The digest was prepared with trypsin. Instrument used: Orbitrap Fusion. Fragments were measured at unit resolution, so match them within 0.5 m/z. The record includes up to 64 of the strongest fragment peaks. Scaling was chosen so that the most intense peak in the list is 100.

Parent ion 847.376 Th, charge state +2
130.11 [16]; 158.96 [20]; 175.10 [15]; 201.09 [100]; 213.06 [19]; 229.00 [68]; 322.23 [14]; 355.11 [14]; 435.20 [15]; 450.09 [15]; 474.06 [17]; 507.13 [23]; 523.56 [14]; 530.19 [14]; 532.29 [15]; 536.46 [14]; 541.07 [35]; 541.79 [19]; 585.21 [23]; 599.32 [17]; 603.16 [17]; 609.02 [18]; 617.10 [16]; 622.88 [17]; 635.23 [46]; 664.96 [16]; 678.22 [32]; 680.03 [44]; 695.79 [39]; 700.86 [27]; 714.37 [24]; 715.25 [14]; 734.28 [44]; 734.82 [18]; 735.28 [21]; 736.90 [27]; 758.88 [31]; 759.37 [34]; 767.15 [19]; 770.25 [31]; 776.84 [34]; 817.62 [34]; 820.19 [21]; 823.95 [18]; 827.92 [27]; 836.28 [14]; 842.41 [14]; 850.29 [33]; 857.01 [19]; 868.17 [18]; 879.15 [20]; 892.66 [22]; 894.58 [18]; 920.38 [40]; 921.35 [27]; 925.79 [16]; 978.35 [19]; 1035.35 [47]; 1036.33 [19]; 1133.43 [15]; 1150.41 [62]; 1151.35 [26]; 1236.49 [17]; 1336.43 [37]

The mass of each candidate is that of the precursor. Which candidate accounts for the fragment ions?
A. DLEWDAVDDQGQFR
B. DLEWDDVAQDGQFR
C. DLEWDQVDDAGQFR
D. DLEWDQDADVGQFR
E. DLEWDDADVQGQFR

Selected: E, DLEWDDADVQGQFR.

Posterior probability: 99%
Fragment matches:
* 201.09 = a2
* 229.00 = b2
* 1150.41 = y10
* 1035.35 = y9
* 635.23 = y5
* 734.28 = y6
* 920.38 = y8
* 1336.43 = y11
* 921.35 = y8 isotope
* 1151.35 = y10 isotope
* 507.13 = y4
* 158.96 = imm W
* 1036.33 = y9 isotope
* 1133.43 = y10-NH3
* 175.10 = y1
* 450.09 = y3
* 322.23 = y2